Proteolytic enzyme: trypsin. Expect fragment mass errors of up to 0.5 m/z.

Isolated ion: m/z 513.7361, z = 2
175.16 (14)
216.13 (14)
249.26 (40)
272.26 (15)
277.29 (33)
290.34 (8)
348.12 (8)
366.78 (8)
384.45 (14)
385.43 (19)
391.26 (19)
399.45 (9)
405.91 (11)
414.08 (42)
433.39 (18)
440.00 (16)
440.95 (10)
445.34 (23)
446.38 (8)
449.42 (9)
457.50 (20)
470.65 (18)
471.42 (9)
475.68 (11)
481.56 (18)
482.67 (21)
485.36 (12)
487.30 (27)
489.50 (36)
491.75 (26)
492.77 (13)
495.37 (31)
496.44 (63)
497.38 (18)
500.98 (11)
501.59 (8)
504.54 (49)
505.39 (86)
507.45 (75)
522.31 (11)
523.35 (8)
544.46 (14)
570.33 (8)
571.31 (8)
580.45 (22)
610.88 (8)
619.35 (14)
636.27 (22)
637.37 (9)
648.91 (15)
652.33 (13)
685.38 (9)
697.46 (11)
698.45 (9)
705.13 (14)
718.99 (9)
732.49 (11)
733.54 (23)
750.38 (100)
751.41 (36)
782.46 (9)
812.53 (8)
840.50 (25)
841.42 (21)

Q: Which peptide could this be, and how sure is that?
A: LYNNMTDR
Estimated confidence: secure

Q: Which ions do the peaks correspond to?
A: 175.16 -> y(1) | 249.26 -> a(2) | 277.29 -> b(2) | 290.34 -> y(2) | 391.26 -> y(3) or b(3) | 457.50 -> y(7)^2 | 487.30 -> b(4)-H2O | 504.54 -> precursor-H2O^2 | 522.31 -> y(4) | 619.35 -> b(5)-NH3 or y(5)-NH3 | 636.27 -> y(5) or b(5) | 750.38 -> y(6) | 751.41 -> y(6) iso1